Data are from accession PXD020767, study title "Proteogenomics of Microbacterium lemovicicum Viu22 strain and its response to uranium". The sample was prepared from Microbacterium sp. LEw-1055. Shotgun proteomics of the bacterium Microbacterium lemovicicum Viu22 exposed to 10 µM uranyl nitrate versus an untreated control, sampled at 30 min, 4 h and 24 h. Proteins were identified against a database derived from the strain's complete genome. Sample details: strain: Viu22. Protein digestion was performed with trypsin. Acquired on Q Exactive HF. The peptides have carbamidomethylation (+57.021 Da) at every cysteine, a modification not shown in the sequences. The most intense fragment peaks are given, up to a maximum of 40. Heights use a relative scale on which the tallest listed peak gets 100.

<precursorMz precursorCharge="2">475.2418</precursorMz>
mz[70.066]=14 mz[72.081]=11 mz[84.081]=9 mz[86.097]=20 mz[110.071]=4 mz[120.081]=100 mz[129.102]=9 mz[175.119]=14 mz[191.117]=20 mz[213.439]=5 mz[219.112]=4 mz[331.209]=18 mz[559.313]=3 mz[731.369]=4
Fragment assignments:
175.119  y1+
331.209  y3+
559.313  y5+
731.369  y7+
219.112  b2+
191.117  a2+
72.081  V immonium
86.097  L/I immonium
120.081  F immonium
Putative peptide: FAGDLDGVR
Confidence: 99%
Lower-ranked matches: none
Formula: C41H64N12O14; Monoisotopic mass: 948.4665 Da; Explained intensity: 83%; Cleavages seen: 4 of 8; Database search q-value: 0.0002